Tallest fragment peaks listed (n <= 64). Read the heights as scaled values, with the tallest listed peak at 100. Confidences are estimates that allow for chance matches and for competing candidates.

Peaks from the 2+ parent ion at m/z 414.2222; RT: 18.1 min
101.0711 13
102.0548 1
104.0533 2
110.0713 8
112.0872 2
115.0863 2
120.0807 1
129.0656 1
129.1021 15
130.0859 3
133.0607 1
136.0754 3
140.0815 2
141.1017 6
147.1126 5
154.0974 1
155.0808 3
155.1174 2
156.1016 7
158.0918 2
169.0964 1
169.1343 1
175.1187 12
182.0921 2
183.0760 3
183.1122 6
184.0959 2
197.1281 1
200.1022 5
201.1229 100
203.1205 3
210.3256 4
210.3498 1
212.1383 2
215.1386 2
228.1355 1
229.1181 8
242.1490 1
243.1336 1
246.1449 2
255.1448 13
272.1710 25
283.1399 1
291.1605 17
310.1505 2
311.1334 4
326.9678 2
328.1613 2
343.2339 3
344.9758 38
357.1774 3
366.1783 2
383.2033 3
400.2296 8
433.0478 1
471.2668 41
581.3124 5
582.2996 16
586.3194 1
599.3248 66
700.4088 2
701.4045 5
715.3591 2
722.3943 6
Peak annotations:
| m/z | ion |
|---|---|
| 101.07 | immonium Q |
| 112.09 | immonium R-NH3 |
| 158.09 | y1-NH3 |
| 175.12 | y1 |
| 200.10 | QA internal |
| 201.12 | a2 |
| 229.12 | b2 |
| 242.15 | IQ internal |
| 255.14 | y2-NH3 |
| 272.17 | y2 |
| 328.16 | QAQ internal |
| 357.18 | b3 |
| 383.20 | y3-NH3 |
| 400.23 | y3 |
| 471.27 | y4 |
| 582.30 | y5-NH3 |
| 599.32 | y5 |
Candidate: DIQAQPR
Estimated confidence: 99%
Alternatives: none
Modifications: none
Calculated monoisotopic mass: 826.4297 Da
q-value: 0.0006
Neutral mass: 826.430 Da
Order taken from the database: D1-I2

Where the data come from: Digestion was done with trypsin. Data acquired on Q Exactive HF.